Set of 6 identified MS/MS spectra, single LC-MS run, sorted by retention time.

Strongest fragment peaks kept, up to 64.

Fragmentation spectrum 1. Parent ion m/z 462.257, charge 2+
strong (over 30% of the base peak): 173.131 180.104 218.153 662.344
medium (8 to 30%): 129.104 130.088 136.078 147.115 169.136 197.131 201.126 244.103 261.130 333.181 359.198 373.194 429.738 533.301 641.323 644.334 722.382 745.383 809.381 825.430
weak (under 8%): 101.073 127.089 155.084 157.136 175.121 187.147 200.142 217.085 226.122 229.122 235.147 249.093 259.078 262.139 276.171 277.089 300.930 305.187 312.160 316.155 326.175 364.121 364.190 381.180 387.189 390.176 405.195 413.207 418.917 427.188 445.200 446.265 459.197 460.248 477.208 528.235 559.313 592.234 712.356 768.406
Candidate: TVYVTPDK via the M+1 peak
Estimated confidence: 99%
Modified residues: none; Matched intensity: 26%; Order not shown by the fragments: T1-V2
Fragment annotation: 129.104 = y1-H2O, 130.088 = y1-NH3, 136.078 = immonium Y, 147.115 = y1, 173.131 = a2, 201.126 = b2, 262.139 = y2, 359.198 = y3, 364.190 = b3, 413.207 = int(VTPD), 460.248 = y4, 559.313 = y5, 722.382 = y6

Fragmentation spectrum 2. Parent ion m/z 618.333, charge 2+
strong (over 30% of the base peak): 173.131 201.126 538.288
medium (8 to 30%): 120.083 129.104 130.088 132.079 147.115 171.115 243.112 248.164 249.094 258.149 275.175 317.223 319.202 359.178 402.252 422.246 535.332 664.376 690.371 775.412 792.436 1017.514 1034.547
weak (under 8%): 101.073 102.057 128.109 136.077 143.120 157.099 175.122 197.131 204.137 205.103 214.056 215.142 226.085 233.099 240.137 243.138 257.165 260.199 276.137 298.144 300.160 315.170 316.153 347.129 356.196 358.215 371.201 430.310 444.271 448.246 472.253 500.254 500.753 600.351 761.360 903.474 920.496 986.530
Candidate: SLNQQELFQK via the M+1 peak
Estimated confidence: 99%
Modified residues: none; Matched intensity: 56%; Order not shown by the fragments: S1-L2
Fragment annotation: 101.073 = immonium Q, 102.057 = immonium E, 120.083 = immonium F, 129.104 = y1-H2O, 130.088 = y1-NH3, 147.115 = y1, 173.131 = a2, 201.126 = b2, 215.142 = int(EL-CO), 243.112 = int(NQ), 243.138 = int(EL), 257.165 = y2-H2O, 258.149 = y2-NH3, 275.175 = y2, 276.137 = int(FQ), 298.144 = b3-NH3, 315.170 = b3, 356.196 = int(LNQ), 422.246 = y3, 535.332 = y4, 664.376 = y5, 775.412 = y6-NH3, 792.436 = y6, 903.474 = y7-NH3, 920.496 = y7, 1017.514 = y8-NH3, 1034.547 = y8

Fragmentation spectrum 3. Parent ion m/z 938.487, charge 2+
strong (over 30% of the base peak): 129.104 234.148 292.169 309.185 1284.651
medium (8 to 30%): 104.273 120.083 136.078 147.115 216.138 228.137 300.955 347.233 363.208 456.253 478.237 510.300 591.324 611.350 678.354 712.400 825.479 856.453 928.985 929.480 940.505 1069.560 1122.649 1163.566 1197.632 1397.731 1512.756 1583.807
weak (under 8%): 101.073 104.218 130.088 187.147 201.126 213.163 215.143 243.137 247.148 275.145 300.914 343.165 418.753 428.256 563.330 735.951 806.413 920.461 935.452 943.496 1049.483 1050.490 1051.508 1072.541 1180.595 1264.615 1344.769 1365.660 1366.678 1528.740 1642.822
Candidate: YKADLSQEDITTYLSK via the M+1 peak
Estimated confidence: 99%
Modified residues: none; Matched intensity: 77%; Order not shown by the fragments: none
Fragment annotation: 101.073 = immonium Q, 129.104 = y1-H2O, 130.088 = y1-NH3, 136.078 = immonium Y, 147.115 = y1, 187.147 = int(IT-CO), 201.126 = int(LS), 215.143 = int(IT), 216.138 = y2-H2O, 234.148 = y2, 275.145 = b2-NH3, 292.169 = b2, 347.233 = y3, 363.208 = b3, 428.256 = int(KADL), 478.237 = b4, 510.300 = y4, 563.330 = a5, 591.324 = b5, 611.350 = y5, 678.354 = b6, 712.400 = y6, 806.413 = b7, 825.479 = y7, 856.453 = y15^2, 928.985 = p-H2O^2, 929.480 = p-NH3^2, 935.452 = b8, 940.505 = y8, 1050.490 = b9, 1069.560 = y9, 1163.566 = b10, 1180.595 = y10-NH3, 1197.632 = y10, 1264.615 = b11, 1284.651 = y11, 1365.660 = b12, 1397.731 = y12, 1512.756 = y13, 1528.740 = b13, 1583.807 = y14

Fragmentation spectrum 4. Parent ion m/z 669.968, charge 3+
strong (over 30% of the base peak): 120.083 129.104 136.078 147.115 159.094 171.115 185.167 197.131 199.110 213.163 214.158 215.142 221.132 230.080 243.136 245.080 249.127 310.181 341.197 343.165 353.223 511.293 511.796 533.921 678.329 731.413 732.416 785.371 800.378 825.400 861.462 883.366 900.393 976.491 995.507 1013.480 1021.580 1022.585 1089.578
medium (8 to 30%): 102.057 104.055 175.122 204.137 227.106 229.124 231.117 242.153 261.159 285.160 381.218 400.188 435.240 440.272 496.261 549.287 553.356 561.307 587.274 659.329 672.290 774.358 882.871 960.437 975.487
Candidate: IENDGKGDSMWDYWYK via the M+1 peak
Estimated confidence: 90%
Modified residues: none; Matched intensity: 20%; Order not shown by the fragments: I1-E2, N3-M10
Fragment annotation: 102.057 = immonium E, 104.055 = immonium M, 129.104 = y1-H2O, 136.078 = immonium Y, 147.115 = y1, 159.094 = immonium W, 215.142 = a2, 243.136 = b2, 310.181 = y2, 496.261 = y3, 659.329 = y4, 774.358 = y5, 882.871 = y14^2, 883.366 = y14^2 isotope, 960.437 = y6

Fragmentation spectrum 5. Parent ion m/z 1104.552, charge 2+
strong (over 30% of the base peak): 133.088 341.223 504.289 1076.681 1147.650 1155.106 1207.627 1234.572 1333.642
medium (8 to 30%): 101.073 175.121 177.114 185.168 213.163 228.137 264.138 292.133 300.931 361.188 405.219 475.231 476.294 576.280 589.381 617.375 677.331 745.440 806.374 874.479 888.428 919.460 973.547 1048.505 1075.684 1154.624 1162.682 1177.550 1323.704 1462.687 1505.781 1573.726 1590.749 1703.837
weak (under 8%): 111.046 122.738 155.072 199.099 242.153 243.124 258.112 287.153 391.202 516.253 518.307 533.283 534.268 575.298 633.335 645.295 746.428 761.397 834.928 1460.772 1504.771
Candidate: LVQYLQEVGEEIETTNGER via the M+1 peak
Estimated confidence: 90%
Modified residues: none; Matched intensity: 60%; Order not shown by the fragments: L1-V2, G17-E18
Fragment annotation: 101.073 = immonium Q, 175.121 = y1, 185.168 = a2, 213.163 = b2, 228.137 = int(VQ), 242.153 = int(LQ), 258.112 = int(QE), 264.138 = int(QY-CO), 292.133 = int(QY), 341.223 = b3, 361.188 = y3, 391.202 = int(VQY), 405.219 = int(QYL), 475.231 = y4, 476.294 = a4, 504.289 = b4, 576.280 = y5, 589.381 = a5, 617.375 = b5, 677.331 = y6, 745.440 = b6, 806.374 = y7, 874.479 = b7, 919.460 = y8, 973.547 = b8, 1048.505 = y9, 1177.550 = y10, 1234.572 = y11, 1333.642 = y12, 1462.687 = y13, 1573.726 = y14-NH3, 1590.749 = y14, 1703.837 = y15

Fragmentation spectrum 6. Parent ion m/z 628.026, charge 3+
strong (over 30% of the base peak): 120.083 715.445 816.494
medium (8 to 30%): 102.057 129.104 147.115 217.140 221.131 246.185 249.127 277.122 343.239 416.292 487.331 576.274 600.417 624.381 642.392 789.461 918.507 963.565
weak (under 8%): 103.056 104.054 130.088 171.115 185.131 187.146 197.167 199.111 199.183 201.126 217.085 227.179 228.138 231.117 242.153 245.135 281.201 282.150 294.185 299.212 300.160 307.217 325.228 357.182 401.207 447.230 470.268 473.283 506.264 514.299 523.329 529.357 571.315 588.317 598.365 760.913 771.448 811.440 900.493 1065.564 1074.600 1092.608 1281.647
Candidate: KTIPTTFEFTDIAGIVK via the M+1 peak
Estimated confidence: 99%
Modified residues: none; Matched intensity: 84%; Order not shown by the fragments: K1-I3, P4-T6, G14-I15
Fragment annotation: 102.057 = immonium E, 120.083 = immonium F, 129.104 = y1-H2O, 130.088 = y1-NH3, 147.115 = y1, 171.115 = int(GI), 185.131 = int(IA), 199.111 = int(PT), 217.085 = int(TD), 221.131 = int(TF-CO), 231.117 = int(TF-H2O), 242.153 = int(IAG), 246.185 = y2, 249.127 = int(TF), 277.122 = int(FE), 282.150 = int(PTT-H2O), 300.160 = int(PTT), 325.228 = b3-H2O, 343.239 = b3, 357.182 = int(DIAG), 401.207 = int(TDIA), 416.292 = y4, 447.230 = int(PTTF), 473.283 = y9-H2O^2, 487.331 = y5, 523.329 = b5-H2O, 576.274 = int(PTTFE), 600.417 = y6, 624.381 = b6-H2O, 642.392 = b6, 715.445 = y7, 760.913 = y14-H2O^2, 771.448 = b7-H2O, 789.461 = b7, 816.494 = y8, 900.493 = b8-H2O, 918.507 = b8, 963.565 = y9, 1074.600 = y10-H2O, 1092.608 = y10, 1281.647 = b11

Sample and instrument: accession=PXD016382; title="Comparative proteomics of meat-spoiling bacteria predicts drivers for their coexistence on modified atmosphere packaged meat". Protease: trypsin. The instrument in this experiment was Q Exactive HF-X; ions were fragmented by HCD.